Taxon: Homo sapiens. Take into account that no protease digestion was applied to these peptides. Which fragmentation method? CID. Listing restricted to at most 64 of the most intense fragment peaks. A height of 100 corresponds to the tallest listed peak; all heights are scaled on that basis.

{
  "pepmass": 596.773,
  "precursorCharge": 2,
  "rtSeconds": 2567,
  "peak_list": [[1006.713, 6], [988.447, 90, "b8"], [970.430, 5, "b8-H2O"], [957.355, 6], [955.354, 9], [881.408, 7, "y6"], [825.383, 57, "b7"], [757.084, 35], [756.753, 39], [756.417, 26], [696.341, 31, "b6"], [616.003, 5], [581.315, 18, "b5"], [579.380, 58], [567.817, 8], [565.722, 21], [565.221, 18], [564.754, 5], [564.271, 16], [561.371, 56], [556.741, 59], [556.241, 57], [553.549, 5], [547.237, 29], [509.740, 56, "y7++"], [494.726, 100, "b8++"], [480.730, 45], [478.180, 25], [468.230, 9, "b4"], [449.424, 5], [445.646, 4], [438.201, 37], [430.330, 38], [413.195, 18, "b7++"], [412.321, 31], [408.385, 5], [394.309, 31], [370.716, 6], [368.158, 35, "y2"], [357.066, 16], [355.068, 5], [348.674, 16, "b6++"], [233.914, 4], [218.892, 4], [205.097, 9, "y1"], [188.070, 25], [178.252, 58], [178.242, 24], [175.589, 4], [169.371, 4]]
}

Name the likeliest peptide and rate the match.
* SSHRLDEYW | almost certain, 99%